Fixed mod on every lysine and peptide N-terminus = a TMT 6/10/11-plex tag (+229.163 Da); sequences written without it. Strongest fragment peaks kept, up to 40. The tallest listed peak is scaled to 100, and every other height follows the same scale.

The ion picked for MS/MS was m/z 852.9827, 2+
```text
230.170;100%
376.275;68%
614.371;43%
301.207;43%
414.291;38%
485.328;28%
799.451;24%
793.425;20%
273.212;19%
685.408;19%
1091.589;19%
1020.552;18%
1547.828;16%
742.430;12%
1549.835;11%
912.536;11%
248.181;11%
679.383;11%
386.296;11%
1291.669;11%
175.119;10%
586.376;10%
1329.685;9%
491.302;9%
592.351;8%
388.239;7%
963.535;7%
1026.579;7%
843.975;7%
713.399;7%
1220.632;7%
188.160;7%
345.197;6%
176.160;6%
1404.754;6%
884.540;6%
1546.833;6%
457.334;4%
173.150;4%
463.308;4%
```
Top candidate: ALAEAGGINSTDK
Probability correct: 99%
Modifications: only the fixed ones | Elemental formula: C67[13C]8H127N17[15N]2O25 | Monoisotopic mass: 1703.9460 Da | Intensity explained: 86% | Backbone bonds with an ion: 12 of 12 | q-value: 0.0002 | Protein: Protein tamozhennic (tamo, Q9W1A4) | Species: Drosophila melanogaster | Stretches of unproven order: none
Fragment matches:
```text
230.170;100% "whole tag"
376.275;68% "y1"
614.371;43% "b4"
301.207;43% "b1"
414.291;38% "b2"
485.328;28% "b3"
799.451;24% "b7"
793.425;20% "y5"
273.212;19% "a1"
685.408;19% "b5"
1091.589;19% "y9"
1020.552;18% "y8"
1547.828;16% "?"
742.430;12% "b6"
1549.835;11% "?"
912.536;11% "b8"
248.181;11% "?"
679.383;11% "y4"
386.296;11% "a2"
1291.669;11% "y11"
175.119;10% "?"
586.376;10% "a4"
1329.685;9% "b12"
491.302;9% "y2"
592.351;8% "y3"
388.239;7% "?"
963.535;7% "y7"
1026.579;7% "b9"
843.975;7% "parent-H2O²⁺"
713.399;7% "?"
1220.632;7% "y10"
188.160;7% "?"
345.197;6% "?"
176.160;6% "?"
1404.754;6% "y12"
884.540;6% "a8"
1546.833;6% "?"
457.334;4% "a3"
173.150;4% "?"
463.308;4% "?"
```

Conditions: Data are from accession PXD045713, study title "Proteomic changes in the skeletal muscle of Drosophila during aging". Organism(s): Drosophila melanogaster. Conditions of this sample: run type: fraction series; strain: w1118; material: thorax (skeletal muscle), male; mixed conditions: age 1 week and 8 weeks; fraction: 15. Digestion: trypsin. MS/MS on Orbitrap Fusion, fragmentation by HCD.